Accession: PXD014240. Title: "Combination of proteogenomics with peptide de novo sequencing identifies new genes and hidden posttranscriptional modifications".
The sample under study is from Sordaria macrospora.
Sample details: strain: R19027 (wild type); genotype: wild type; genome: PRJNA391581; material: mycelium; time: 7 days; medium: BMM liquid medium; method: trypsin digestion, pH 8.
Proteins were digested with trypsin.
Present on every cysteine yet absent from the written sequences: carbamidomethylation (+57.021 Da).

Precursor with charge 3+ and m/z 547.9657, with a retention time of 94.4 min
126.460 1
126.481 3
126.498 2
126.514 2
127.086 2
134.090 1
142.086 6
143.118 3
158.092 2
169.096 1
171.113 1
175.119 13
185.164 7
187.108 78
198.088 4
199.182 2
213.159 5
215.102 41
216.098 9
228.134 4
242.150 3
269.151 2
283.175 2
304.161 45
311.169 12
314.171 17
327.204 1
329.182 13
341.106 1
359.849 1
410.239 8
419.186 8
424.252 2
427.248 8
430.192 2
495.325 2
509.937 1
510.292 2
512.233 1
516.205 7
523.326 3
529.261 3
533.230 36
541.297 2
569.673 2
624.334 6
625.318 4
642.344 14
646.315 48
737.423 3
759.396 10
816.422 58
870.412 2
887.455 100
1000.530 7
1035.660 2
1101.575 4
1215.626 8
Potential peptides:
* DVVINTIAGLINDER (99%)
Calculated monoisotopic mass: 1640.8733 Da
Precursor mass error: +1.2 ppm
Explained intensity: 89%
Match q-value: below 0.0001
Protein's organism: Sordaria macrospora
Precursor neutral mass: 1640.875 Da
Residues the ladder does not order: D1-V2
Identified fragments:
175.119 → y1
304.161 → y2
419.186 → y3
533.230 → y4
646.315 → y5
759.396 → y6
816.422 → y7
887.455 → y8
1000.530 → y9
1215.626 → y11
215.102 → b2
314.171 → b3
541.297 → b5
642.344 → b6
158.092 → y1-17
516.205 → y4-17
624.334 → b6-18
625.318 → b6-17
737.423 → b7-18
187.108 → a2
143.118 → int(GL-28)
171.113 → int(GL)
185.164 → int(VI-28)
198.088 → int(NT-18)
213.159 → int(VI)
216.098 → int(NT)
228.134 → int(IN)
242.150 → int(IAG)
311.169 → int(INT-18)
327.204 → int(VIN)
329.182 → int(INT)